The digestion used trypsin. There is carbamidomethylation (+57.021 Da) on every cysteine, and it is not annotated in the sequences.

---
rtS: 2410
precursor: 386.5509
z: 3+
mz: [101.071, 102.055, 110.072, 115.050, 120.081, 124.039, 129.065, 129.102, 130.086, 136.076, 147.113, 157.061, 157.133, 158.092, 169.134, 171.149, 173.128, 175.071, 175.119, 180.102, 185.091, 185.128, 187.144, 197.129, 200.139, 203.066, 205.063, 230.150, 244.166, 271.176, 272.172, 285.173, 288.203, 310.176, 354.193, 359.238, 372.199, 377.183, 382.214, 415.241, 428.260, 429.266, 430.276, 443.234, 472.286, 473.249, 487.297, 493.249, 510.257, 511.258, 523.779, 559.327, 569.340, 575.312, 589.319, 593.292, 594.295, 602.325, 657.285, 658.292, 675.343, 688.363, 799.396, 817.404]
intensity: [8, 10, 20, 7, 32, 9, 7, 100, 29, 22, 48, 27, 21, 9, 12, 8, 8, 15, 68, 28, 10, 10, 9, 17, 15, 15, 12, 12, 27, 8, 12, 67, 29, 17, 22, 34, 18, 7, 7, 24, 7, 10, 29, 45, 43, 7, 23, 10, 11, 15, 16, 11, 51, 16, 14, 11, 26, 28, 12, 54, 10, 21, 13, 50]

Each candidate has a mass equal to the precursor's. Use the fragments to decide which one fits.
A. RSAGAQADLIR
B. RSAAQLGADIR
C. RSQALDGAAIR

Best fit: C
Looking at matched b and y ions, we get 5 for A, 3 for B and 9 for C.

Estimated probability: 99%
Fragment assignments:
imm. Q: 101.071
y_1-NH3: 158.092
y_1: 175.119
y_2-NH3: 271.176
y_2: 288.203
b_3-H2O: 354.193
y_3: 359.238
b_3: 372.199
a_4: 415.241
y_4: 430.276
b_4: 443.234
y_5: 487.297
y_6: 602.325
b_8: 799.396